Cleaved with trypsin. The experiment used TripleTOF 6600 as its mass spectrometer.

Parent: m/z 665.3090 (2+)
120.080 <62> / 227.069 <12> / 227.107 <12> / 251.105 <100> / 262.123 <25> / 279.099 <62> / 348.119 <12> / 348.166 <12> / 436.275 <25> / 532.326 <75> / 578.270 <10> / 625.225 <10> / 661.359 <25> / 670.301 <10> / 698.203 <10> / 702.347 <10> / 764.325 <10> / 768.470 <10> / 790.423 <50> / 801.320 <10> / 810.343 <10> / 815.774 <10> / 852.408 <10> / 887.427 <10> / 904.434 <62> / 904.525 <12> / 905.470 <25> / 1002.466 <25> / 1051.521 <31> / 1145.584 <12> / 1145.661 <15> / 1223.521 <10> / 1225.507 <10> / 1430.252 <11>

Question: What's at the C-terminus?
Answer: Arginine (R)

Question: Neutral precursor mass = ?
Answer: First m/z − 1.00728, then × 2: 1328.603 Da.

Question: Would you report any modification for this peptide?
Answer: No reportable modification.

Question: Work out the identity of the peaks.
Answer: 532.326 (y4) | 661.359 (y5 +E) | 790.423 (y6 +E) | 904.434 (y7 +N) | 1051.521 (y8 +F) | 279.099 (b2 +DY) | 887.427 (y7-NH3) | 251.105 (a2) | 120.080 (Imm-F)

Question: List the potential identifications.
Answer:
1. DYFNEEPFLR, probability 0.99

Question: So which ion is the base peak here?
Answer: Ion a2 is the peak at m/z 251.105: the first 2 residues (DY), charge 1+, minus CO.

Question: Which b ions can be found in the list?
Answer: b2.